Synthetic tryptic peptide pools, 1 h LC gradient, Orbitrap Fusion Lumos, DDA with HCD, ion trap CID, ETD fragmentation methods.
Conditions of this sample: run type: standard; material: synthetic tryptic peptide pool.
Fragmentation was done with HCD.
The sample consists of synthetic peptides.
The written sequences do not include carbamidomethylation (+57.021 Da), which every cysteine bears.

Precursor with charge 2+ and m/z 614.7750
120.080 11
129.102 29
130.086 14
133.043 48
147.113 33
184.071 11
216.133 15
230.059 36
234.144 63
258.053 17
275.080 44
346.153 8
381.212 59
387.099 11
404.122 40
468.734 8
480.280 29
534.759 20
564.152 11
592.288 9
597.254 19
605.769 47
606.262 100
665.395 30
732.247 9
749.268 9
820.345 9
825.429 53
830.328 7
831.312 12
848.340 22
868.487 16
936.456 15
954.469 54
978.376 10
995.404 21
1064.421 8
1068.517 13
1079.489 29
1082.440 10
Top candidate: CNECGKVFSK (confidence 0.99)
Molecular formula: C50H81N15O17S2 | Calculated mass: 1227.5376 Da | Mass error: -1.8 ppm | Intensity explained: 88% | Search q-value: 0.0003 | Order not shown by the fragments: G5-K6
Marked peaks: 606.262 (prec-17^2) | 234.144 (y2) | 381.212 (y3) | 954.469 (y8) | 825.429 (y7) | 133.043 (a1) | 605.769 (prec-18^2) | 275.080 (b2) | 404.122 (b3) | 147.113 (y1) | 665.395 (y6) | 129.102 (y1-18) | 480.280 (y4) | 848.340 (b7) | 995.404 (b8) | 534.759 (y9^2) | 258.053 (b2-17) | 936.456 (y8-18) | 216.133 (y2-18) | 130.086 (y1-17) | 1068.517 (y9) | 831.312 (b7-17) | 387.099 (b3-17) | 120.080 (imm(F)) | 564.152 (b4) | 978.376 (b8-17) | 1082.440 (b9) | 820.345 (a7) | 749.268 (b6) | 732.247 (b6-17) | 468.734 (y8-18^2) | 346.153 (int CGK) | 1064.421 (b9-18) | 830.328 (b7-18)